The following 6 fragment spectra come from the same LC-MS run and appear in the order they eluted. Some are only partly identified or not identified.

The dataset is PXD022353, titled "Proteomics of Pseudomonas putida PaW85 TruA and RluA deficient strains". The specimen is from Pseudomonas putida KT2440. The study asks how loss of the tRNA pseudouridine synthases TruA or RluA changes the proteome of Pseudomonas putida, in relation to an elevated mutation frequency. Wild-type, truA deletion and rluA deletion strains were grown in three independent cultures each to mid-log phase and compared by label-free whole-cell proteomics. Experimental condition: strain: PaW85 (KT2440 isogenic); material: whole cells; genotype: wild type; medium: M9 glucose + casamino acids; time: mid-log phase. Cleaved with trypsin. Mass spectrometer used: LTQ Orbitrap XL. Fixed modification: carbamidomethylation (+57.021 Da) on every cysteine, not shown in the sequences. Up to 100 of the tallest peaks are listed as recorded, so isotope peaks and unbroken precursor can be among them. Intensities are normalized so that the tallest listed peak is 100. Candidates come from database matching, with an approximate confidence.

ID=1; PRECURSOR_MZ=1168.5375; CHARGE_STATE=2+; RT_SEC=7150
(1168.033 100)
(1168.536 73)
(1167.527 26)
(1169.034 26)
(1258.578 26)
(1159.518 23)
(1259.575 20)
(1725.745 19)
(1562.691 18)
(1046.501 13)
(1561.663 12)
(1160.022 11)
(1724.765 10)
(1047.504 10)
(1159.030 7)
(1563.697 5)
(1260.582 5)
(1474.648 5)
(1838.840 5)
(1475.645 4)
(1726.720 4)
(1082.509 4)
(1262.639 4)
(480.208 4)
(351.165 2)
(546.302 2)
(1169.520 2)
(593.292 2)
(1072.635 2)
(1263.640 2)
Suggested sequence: NGPVELYSSEPDGQWEKNER selected as M+2 (more likely than not, 80%); alternatively N(deam)GPVELYSSEPDGQWEKNER selected as M+1 (less likely, 5%)
Protein match: Uncharacterized protein (PP_5488, A0A140FW42) | Location: 120-139
Annotation under the best match: 351.165 b4-NH3; 480.208 b5-NH3; 546.302 y4; 593.292 b6-NH3; 1046.501 y8; 1047.504 y8 13C; 1159.030 precursor-NH3 2+; 1167.527 precursor 2+; 1168.033 precursor 2+ 13C; 1168.536 precursor 2+ 13C2; 1169.034 precursor 2+ 13C3; 1258.578 y10; 1259.575 y10 13C; 1260.582 y10 13C2; 1474.648 y12; 1475.645 y12 13C; 1561.663 y13; 1724.765 y14

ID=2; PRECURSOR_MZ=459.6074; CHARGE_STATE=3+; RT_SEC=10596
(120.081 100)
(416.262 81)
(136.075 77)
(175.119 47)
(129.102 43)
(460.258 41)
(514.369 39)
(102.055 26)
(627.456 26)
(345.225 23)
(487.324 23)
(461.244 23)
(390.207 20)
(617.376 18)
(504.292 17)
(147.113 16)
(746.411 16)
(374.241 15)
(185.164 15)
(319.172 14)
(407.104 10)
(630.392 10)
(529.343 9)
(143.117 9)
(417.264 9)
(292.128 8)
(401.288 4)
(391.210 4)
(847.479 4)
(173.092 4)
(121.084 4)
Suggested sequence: SRFLLETLAAVR selected as M+1 (almost certain, 99%)
Modifications: none | Bond coverage: 7 of 11 | Protein match: XenA (xenA, Q88NF7) | Location: 208-219
Annotation: 102.055 E immonium; 120.081 F immonium; 121.084 F immonium 13C; 175.119 y1; 345.225 y3; 374.241 int. FLL; 416.262 y4; 417.264 int. RFL; 504.292 b4; 529.343 y5; 617.376 b5; 630.392 y6; 746.411 b6; 847.479 b7

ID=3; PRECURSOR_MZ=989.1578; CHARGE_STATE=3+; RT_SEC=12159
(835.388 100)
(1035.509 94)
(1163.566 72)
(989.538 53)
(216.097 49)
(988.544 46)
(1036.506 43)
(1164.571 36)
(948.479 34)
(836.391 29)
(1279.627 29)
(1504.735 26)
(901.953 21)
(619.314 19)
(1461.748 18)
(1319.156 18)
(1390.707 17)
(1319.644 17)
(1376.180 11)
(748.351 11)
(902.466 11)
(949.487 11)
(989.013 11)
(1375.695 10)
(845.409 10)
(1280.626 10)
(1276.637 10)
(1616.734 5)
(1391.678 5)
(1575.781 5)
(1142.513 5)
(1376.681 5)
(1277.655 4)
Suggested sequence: SQLGAVQN(deam)RFDSTVANLQSISENSTAAR (about even, 60%); alternatively SQLGAVQ(deam)NRFDSTVANLQSISENSTAAR (less likely, 25%)
Protein match: Flagellin (fliC, Q88ES5) | Location: 616-643
Annotation under the best match: 216.097 b2; 619.314 y6; 748.351 y7; 835.388 y8; 836.391 y8 13C; 845.409 b16 2+; 901.953 b17 2+; 948.479 y9; 949.487 y9 13C; 1035.509 y10; 1036.506 y10 13C; 1163.566 y11; 1164.571 y11 13C; 1276.637 y12; 1319.156 y25 2+; 1375.695 y26 2+; 1390.707 y13; 1461.748 y14; 1504.735 b14; 1575.781 b15

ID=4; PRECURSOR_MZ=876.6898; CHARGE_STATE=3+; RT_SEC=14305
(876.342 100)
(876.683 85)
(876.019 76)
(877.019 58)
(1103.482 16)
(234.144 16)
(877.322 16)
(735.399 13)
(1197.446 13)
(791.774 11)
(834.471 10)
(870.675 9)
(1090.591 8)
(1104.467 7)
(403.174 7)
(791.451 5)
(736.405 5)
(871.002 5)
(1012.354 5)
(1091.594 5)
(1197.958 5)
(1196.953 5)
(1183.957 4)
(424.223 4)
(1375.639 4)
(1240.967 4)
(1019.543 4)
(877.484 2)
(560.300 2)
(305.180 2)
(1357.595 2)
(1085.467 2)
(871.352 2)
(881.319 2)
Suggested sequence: RMDMMESMMQMMMDRMPSAASK selected as M+2 (more likely than not, 80%); alternatively RMDMMESMMQ(deam)MMMDRMPSAASK selected as M+1 (less likely, 10%)
Protein match: Uncharacterized protein (PP_5391, Q88BZ2) | Location: 172-193
Annotation under the best match: 234.144 y2; 305.180 y3; 403.174 b3; 424.223 y8 2+; 560.300 y6; 876.019 precursor 3+; 881.319 b7; 1012.354 b8; 1196.953 b20 2+; 1197.446 b20 2+ 13C; 1197.958 b20 2+ 13C2

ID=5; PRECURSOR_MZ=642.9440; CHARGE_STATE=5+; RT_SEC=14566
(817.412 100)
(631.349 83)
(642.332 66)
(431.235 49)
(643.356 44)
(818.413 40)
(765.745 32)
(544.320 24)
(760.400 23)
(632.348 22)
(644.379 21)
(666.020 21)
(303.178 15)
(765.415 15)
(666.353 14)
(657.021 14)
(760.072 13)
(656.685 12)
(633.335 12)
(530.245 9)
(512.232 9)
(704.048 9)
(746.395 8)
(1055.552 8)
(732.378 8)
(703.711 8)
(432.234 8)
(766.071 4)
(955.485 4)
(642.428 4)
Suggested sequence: YRDSLDDLAHSLKTPLAVLQGVGESLQQR selected as M+1 (highly likely, 90%)
Modifications: none | Bond coverage: 10 of 28 | Protein match: histidine kinase (phoQ, Q88NM0) | Location: 239-267
Annotation: 303.178 y2; 431.235 y3; 544.320 y4; 631.349 y5; 632.348 y5 13C; 666.020 b18 3+; 666.353 b18 3+ 13C; 703.711 b19 3+; 704.048 b19 3+ 13C; 746.395 b20 3+; 760.400 y6; 765.415 b21 3+; 765.745 b21 3+ 13C; 817.412 y7; 818.413 y7 13C; 955.485 y9-H2O

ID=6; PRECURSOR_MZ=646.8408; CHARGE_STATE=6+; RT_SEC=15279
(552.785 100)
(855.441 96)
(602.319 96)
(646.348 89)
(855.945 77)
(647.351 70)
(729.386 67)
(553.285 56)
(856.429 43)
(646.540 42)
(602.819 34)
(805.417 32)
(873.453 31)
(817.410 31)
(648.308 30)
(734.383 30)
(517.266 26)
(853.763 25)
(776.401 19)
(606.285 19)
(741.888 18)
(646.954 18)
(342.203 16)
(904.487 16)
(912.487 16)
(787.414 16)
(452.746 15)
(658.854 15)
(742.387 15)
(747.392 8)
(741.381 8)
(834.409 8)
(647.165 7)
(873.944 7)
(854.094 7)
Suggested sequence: CRPEGLEGLLHQLELKPDAAMQALVAEVAKEQSSR selected as M+2 (highly likely, 85%)
Modifications: only the fixed ones | Bond coverage: 8 of 34 | Protein match: Glycosyl transferase, group 2 family protein (PP_1792, Q88LY4) | Location: 216-250
Annotation: 452.746 y8 2+; 517.266 y9 2+; 552.785 y10 2+; 553.285 y10 2+ 13C; 602.319 y11 2+; 602.819 y11 2+ 13C; 606.285 y5; 734.383 y6; 805.417 y7; 873.453 b15 2+; 904.487 y8